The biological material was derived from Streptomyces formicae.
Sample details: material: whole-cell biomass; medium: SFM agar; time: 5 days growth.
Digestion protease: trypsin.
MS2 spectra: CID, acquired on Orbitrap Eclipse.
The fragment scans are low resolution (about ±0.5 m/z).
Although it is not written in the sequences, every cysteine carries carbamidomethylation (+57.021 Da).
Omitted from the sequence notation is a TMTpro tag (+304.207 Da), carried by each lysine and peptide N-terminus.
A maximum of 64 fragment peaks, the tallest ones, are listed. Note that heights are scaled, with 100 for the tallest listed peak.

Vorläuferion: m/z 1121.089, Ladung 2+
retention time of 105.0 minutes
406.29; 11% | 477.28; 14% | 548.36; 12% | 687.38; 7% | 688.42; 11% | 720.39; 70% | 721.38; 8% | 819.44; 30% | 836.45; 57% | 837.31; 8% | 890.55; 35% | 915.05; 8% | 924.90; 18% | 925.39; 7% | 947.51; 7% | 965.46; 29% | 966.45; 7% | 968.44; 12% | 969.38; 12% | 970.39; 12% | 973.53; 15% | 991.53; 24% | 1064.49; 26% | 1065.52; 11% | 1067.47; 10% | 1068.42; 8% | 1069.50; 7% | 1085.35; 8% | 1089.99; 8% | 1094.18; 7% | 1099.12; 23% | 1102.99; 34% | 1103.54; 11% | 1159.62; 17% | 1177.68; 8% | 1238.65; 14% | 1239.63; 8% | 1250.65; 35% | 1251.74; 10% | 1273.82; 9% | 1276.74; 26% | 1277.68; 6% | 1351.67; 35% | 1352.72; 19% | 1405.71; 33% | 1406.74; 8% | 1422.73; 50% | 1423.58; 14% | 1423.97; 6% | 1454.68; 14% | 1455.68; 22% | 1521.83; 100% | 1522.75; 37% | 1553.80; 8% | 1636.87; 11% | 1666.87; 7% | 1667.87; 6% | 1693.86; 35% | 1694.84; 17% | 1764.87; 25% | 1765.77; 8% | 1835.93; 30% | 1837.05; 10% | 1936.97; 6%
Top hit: TAAGDVATWVEGGFTWIR - secure
Mods: only the fixed ones
Chemical formula: C97[13C]7H154N24[15N]2O29
Theoretical neutral mass: 2240.1551 Da
Share of listed intensity explained: 76%
Protein: Phenazine biosynthesis protein PhzF like (KY5_0212, A0A291Q0I2)
Order taken from the database: G12-F14, T15-R18
Assignments:
1521.83: y13
720.39: b5
836.45: y7
1422.73: y12
1522.75: y13 13C
890.55: b7
1250.65: y10
1351.67: y11
1693.86: y15
1405.71: b11
819.44: b6
1835.93: y17
965.46: y8
1064.49: y9
1276.74: b10
1764.87: y16
991.53: b8
1352.72: y11 13C
1159.62: b9-H2O
1694.84: y15 13C
973.53: b8-H2O
1423.58: y12 13C
477.28: b2
548.36: b3
406.29: b1
1636.87: y14
1065.52: y9 13C
1837.05: y17 13C
1251.74: y10 13C
1177.68: b9
837.31: y7 13C
1406.74: b11 13C
721.38: b5 13C
1765.77: y16 13C
1666.87: b14
947.51: y8-H2O
966.45: y8 13C
1277.68: b10 13C
1667.87: b14 13C
1936.97: b16-NH3